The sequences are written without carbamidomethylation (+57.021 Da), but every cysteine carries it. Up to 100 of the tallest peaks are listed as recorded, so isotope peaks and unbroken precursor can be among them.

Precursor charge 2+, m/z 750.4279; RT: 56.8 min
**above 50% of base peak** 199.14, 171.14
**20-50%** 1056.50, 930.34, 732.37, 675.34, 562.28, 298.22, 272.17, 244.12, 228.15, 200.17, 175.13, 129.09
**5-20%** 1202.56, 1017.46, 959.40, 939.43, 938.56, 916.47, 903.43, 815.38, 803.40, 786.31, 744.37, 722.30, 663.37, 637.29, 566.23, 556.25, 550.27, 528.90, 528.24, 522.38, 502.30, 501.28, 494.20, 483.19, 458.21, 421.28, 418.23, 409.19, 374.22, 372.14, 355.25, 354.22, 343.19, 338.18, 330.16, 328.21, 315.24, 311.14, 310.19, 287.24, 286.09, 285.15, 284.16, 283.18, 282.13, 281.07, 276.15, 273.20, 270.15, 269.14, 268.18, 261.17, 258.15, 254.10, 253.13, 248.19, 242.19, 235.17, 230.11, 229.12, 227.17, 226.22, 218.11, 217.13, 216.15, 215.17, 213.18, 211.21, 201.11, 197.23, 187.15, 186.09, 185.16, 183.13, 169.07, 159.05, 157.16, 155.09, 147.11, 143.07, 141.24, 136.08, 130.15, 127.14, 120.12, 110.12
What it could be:
1) [Delta:H(2)C(2)]-TAVGQTIQIGSGITK (85%)
2) other (15%)
Calculated mass: 1498.8355 Da
Mass error: +3.8 ppm
Share of listed intensity explained: 33%
Bonds covered: 11 of 14
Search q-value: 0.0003
Residues the ladder does not order: T1-A2, G10-S11, G12-I13
Interpreted peaks:
m/z 199.14: b2
m/z 171.14: a2
m/z 562.28: y6
m/z 129.09: y1-18
m/z 675.34: y7
m/z 298.22: b3
m/z 147.11: y1
m/z 1017.46: y10
m/z 1202.56: y12
m/z 248.19: y2
m/z 355.25: b4
m/z 343.19: y3-18
m/z 803.40: y8
m/z 566.23: b6-18
m/z 916.47: y9
m/z 270.15: a3
m/z 418.23: y4
m/z 938.56: b9
m/z 556.25: a6
m/z 483.19: b5

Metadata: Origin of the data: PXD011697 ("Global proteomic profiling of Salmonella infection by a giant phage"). The biological source of the sample is Salmonella phage SPN3US. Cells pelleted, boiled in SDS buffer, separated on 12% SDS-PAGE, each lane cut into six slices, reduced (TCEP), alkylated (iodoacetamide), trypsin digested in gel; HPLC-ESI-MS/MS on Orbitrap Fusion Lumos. Sample details: material: cells; medium: M9CA medium with glucose. The digestion used trypsin. The mass spectrometer was Orbitrap Fusion Lumos. MS2 resolution: low (0.5 m/z tolerance).